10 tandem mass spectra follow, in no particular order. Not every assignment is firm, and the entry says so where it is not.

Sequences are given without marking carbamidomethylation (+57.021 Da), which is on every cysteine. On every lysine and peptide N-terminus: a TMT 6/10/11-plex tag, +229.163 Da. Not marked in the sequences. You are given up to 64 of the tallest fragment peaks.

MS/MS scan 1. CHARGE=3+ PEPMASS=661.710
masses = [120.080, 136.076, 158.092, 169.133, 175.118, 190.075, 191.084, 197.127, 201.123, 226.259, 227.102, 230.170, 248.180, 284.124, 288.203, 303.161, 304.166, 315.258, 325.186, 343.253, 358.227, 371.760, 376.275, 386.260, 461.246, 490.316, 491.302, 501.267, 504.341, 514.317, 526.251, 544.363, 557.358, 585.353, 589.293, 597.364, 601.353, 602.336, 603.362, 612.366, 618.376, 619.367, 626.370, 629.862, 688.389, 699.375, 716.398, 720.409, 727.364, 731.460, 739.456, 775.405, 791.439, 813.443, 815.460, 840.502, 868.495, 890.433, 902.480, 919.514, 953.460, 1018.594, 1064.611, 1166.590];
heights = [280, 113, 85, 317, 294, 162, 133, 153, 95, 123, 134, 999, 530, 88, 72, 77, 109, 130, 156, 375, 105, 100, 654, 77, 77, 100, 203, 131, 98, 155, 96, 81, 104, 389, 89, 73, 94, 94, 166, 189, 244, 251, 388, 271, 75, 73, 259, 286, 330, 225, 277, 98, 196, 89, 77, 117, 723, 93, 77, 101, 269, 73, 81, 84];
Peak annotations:
cleaved tag 230.170
b_6 868.495
y_1 376.275
b_4 626.370
b_1 343.253
y_4 720.409
b_5 739.456
y_3 619.367
y_2 491.302
y_5 791.439
internal PVQ 325.186
a_1 315.258
a_6 840.502
internal PGELE 526.251
y_3-NH3 602.336
y_3-H2O 601.353
internal PGE 284.124
b_8 1064.611
y_6-NH3 902.480
Proposed sequence: LPGELEPVQATQN(deam)K [confident, 98%]

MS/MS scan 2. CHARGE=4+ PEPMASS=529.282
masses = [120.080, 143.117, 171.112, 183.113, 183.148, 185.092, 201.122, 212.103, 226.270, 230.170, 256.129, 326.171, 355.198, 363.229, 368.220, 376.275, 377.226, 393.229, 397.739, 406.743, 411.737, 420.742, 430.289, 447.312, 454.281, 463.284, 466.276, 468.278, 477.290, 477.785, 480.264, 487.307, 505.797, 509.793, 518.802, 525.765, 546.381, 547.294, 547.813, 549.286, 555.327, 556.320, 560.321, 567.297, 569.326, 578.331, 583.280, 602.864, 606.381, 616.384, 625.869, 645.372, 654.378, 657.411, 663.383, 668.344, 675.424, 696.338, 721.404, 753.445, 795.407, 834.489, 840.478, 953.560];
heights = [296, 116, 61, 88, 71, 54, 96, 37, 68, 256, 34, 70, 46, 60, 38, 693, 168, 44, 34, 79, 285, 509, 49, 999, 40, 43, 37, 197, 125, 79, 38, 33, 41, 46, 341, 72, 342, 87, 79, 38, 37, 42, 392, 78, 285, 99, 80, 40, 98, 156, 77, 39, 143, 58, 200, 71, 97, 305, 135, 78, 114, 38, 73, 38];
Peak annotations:
y_1 376.275
b_4 696.338
Imm-F 120.080
cleaved tag 230.170
y_4 721.404
b_5 795.407
y_3 606.381
b_3 567.297
a_4 668.344
internal PLD 326.171
y_7²⁺ 509.793
b_1 393.229
y_5 834.489
b_2 480.264
b_3-H2O 549.286
y_6²⁺ 466.276
Proposed sequence: YSSEVATESPLDFT(-h2o)K [probable, 85%]

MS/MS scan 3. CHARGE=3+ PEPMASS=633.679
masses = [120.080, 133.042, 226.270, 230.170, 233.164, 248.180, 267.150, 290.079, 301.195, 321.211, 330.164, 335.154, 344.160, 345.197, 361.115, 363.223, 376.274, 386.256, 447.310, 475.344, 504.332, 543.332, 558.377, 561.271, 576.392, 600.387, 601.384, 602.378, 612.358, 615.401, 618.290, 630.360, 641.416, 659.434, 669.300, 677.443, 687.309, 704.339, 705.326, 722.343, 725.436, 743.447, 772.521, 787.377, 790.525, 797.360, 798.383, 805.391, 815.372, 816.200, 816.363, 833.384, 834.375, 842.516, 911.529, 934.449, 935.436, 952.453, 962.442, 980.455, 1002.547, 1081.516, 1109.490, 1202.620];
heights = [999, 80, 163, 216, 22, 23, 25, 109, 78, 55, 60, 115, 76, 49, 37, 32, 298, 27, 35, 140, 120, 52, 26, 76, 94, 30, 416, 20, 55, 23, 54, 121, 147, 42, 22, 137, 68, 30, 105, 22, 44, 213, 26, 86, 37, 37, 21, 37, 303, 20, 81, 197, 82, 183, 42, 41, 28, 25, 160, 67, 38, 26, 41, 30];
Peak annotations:
Imm-F 120.080
b_6 815.372
y_1 376.274
cleaved tag 230.170
b_7 962.442
y_2 475.344
y_4 677.443
y_3 576.392
a_6 787.377
b_5 687.309
b_1 345.197
y_4-H2O 659.434
a_7 934.449
y_5 790.525
b_6-H2O 797.360
y_3-H2O 558.377
y_5-H2O 772.521
b_5-H2O 669.300
Proposed sequence: DTN(-nh3)GSQFFITTVK [likely, 70%]

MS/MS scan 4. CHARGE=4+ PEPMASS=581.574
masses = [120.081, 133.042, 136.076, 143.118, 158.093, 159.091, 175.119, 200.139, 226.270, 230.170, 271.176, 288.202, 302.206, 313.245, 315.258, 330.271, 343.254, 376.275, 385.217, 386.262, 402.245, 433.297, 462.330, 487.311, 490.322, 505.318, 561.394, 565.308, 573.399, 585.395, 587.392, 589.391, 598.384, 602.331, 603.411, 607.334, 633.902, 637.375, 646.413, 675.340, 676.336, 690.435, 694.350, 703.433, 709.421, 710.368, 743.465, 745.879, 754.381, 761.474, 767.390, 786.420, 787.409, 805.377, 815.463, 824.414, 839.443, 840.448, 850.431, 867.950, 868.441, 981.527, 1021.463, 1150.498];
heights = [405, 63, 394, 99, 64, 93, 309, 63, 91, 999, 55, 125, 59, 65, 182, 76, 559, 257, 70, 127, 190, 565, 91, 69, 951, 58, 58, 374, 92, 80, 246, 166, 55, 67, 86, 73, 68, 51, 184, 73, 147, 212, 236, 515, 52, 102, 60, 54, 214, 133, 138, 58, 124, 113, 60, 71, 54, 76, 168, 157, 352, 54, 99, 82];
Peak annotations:
cleaved tag 230.170
b_2 490.322
b_1 343.254
b_5 703.433
Imm-F 120.081
Imm-Y 136.076
y_4 565.308
y_1 175.119
b_7²⁺ 587.392
y_5 694.350
y_10²⁺ 754.381
y_3 402.245
b_4 646.413
a_1 315.258
b_3 589.391
y_13²⁺ 867.950
y_5-H2O 676.336
y_2 288.202
y_6-H2O 805.377
y_8 1021.463
a_2 462.330
y_9 1150.498
internal GGIK 585.395
y_3-NH3 385.217
internal KE 487.311
internal KED 602.331
y_1-NH3 158.093
b_11²⁺ 815.463
a_3 561.394
y_2-NH3 271.176
b_9²⁺ 709.421
Proposed sequence: IFVGGIKEDT(-h2o)EEYNLR [possible, 50%]; alternatively IFVGGIKEDTE(-h2o)EYNLR [unlikely, 25%]; alternatively IFVGGIKED(-h2o)TEEYNLR [unlikely, 10%]

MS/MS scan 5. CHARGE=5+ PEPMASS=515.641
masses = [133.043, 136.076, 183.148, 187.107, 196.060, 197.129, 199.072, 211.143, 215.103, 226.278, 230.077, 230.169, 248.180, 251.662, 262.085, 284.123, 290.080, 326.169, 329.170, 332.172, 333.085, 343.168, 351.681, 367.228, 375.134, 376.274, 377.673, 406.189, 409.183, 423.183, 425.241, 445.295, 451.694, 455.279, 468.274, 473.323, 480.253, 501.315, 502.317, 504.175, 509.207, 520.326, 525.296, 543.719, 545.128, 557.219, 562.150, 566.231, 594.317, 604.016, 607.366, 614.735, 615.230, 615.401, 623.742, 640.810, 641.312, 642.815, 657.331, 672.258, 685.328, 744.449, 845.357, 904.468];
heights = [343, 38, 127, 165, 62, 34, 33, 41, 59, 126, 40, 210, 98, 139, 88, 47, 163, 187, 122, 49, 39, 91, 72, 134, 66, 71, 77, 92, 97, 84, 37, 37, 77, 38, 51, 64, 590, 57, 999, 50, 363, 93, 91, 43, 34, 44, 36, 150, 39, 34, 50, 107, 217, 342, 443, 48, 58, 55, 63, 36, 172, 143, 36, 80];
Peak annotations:
y_3 502.317
b_9²⁺ 623.742
b_7²⁺ 509.207
Imm-C(cam) 133.043
y_4 615.401
b_9-NH3²⁺ 615.230
cleaved tag 230.169
internal DPI 326.169
b_4 685.328
internal DV-CO 187.107
internal CE 290.080
b_8²⁺ 566.231
y_5 744.449
y_3²⁺ 251.662
b_1 367.228
internal PI-CO 183.148
b_9-H2O²⁺ 614.735
b_4²⁺ 343.168
b_3 525.296
internal CE-CO 262.085
b_5²⁺ 423.183
y_6 904.468
b_6²⁺ 451.694
y_1 376.274
internal DVC 375.134
a_4 657.331
internal DV 215.103
b_2 468.274
internal DVCE 504.175
b_8-H2O²⁺ 557.219
internal PI 211.143
internal DN 230.077
internal CGD 333.085
internal PIDV 425.241
y_2 445.295
b_5 845.357
Proposed sequence: HTGCCGDNDPIDVCEIGS(-h2o)K [probable, 90%]

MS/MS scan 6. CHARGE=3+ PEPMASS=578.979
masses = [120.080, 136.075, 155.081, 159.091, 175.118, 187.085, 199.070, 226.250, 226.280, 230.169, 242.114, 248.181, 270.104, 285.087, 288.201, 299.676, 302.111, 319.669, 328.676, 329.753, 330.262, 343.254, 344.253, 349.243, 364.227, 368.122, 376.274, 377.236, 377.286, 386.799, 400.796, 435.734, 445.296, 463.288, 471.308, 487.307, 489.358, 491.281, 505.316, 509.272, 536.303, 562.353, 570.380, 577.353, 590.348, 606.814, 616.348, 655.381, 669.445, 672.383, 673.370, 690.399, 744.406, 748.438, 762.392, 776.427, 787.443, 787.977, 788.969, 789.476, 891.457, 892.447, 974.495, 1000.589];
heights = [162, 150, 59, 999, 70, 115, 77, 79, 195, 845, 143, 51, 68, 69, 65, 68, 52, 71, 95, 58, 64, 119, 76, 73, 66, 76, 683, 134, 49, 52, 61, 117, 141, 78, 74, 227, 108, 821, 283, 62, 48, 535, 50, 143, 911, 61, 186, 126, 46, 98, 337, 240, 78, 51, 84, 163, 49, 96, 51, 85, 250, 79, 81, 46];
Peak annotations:
Imm-W 159.091
b_3 590.348
cleaved tag 230.169
b_2 491.281
y_1 376.274
a_3 562.353
y_4-NH3 673.370
y_2 505.316
b_5 891.457
y_4 690.399
y_2-H2O 487.307
y_3-NH3 616.348
b_4 776.427
Imm-F 120.080
b_1 377.236
y_4-H2O 672.383
b_6 974.495
a_2 463.288
y_5-NH3 744.406
internal DT(-h2o) 199.070
a_1 349.243
internal T(-h2o)A 155.081
internal WD 302.111
Proposed sequence: FNVWDT(-h2o)AGQEK [probable, 90%]

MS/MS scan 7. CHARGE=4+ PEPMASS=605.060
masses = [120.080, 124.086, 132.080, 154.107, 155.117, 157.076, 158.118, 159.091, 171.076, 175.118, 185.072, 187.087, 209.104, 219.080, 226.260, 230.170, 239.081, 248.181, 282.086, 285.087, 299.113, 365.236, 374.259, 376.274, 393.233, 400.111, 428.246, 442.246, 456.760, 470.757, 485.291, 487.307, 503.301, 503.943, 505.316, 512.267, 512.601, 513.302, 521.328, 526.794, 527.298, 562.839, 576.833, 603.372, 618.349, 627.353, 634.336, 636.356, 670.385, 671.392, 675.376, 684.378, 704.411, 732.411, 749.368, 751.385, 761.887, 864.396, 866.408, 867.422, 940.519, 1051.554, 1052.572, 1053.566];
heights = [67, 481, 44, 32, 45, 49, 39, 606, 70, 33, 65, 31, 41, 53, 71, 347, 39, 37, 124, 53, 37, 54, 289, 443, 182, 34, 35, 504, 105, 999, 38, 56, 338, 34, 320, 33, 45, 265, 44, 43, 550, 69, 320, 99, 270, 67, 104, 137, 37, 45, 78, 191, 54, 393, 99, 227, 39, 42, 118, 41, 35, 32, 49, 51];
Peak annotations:
Imm-W 159.091
y_1 376.274
b_4 732.411
cleaved tag 230.170
y_2 505.316
b_8²⁺ 576.833
b_9-H2O²⁺ 618.349
b_10²⁺ 684.378
b_1 393.233
y_3-H2O 634.336
b_3 603.372
y_4 749.368
b_10-H2O²⁺ 675.376
b_9²⁺ 627.353
y_2-H2O 487.307
a_1 365.236
y_5 864.396
Proposed sequence: YPIEHGIITNWDD(-h2o)M(ox)EK [possible, 60%]; alternatively YPIEHGIITNWDDM(ox)E(-h2o)K [unlikely, 20%]; alternatively YPIEHGIITNWD(-h2o)DM(ox)EK [unlikely, 5%]

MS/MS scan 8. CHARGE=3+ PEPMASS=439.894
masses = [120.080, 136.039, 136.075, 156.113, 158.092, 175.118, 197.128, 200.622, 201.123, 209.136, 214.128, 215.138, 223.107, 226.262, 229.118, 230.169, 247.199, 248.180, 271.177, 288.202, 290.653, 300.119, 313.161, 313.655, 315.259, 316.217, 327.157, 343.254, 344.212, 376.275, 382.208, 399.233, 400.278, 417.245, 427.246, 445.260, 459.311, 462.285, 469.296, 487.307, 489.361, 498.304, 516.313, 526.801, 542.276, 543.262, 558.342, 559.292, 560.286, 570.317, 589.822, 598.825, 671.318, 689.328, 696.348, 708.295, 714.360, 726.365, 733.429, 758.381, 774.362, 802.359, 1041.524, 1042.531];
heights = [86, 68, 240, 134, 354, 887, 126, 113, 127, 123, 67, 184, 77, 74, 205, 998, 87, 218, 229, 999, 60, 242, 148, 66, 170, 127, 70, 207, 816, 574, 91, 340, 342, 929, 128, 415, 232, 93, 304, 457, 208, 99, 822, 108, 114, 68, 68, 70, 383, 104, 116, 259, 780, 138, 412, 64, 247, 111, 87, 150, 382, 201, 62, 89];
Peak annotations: no ion series assigned
Proposed sequence: no peptide assigned

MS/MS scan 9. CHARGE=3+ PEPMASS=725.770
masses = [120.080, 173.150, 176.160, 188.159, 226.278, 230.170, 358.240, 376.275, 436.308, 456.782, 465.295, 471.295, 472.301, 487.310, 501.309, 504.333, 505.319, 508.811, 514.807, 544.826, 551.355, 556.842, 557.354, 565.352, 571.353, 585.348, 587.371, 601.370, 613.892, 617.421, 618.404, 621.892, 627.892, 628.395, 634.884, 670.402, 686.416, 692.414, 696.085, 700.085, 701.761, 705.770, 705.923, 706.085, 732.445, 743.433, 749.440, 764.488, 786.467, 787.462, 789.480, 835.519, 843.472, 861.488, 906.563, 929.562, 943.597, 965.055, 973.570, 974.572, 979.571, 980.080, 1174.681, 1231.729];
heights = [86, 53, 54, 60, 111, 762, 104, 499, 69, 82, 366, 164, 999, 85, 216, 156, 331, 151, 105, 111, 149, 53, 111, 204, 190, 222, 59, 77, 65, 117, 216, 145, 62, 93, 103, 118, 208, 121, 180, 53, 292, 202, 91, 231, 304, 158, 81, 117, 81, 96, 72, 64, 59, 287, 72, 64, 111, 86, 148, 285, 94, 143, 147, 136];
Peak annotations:
b_4²⁺ 472.301
cleaved tag 230.170
y_1 376.275
b_6²⁺ 585.348
y_2 504.333
y_9 1231.729
b_8²⁺ 670.402
y_4 764.488
y_3 617.421
b_4 943.597
b_2²⁺ 358.240
b_7²⁺ 634.884
b_9²⁺ 705.923
Imm-F 120.080
y_2-NH3 487.310
y_6 906.563
y_5 835.519
Proposed sequence: QKIDPEVAAFLQK picked at isotope +1 [probable, 90%]

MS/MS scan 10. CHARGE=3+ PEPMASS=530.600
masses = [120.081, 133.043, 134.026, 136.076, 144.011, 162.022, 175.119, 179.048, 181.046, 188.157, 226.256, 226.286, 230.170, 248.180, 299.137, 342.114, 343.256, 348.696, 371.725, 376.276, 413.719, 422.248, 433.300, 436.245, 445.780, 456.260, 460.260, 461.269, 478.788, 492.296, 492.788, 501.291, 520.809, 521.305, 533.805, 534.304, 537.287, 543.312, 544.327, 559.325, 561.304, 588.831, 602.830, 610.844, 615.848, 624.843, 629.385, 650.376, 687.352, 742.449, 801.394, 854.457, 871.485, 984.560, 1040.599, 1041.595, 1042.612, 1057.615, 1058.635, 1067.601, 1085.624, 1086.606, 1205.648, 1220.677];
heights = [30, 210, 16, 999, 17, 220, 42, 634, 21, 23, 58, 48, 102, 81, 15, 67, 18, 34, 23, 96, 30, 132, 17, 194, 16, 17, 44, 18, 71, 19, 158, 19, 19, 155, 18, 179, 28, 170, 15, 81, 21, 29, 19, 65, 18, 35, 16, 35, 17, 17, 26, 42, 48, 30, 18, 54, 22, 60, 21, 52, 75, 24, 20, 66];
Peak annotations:
Imm-Y 136.076
y_1 179.048
Imm-C(cam) 133.043
b_5²⁺ 436.245
b_7-H2O²⁺ 534.304
b_7²⁺ 543.312
b_6²⁺ 492.788
cleaved tag 230.170
b_7 1085.624
y_2 342.114
a_7 1057.615
b_7-H2O 1067.601
b_5 871.485
b_5-NH3 854.457
b_8²⁺ 624.843
b_6 984.560
b_4²⁺ 371.725
b_1 343.256
b_8-H2O²⁺ 615.848
b_4 742.449
Proposed sequence: LRENELTYYC [confident, 99%]

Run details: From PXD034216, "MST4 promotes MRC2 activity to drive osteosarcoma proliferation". The analysed material came from Homo sapiens. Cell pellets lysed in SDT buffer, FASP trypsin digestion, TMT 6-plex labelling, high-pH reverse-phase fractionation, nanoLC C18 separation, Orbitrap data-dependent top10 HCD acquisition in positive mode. The sample: strain: SaOS-2; material: osteosarcoma cells; tmt mix: MST4 overexpression and empty vector control, three replicates each. Protease used: trypsin. Instrument used: Orbitrap Fusion. Fragmentation used: HCD.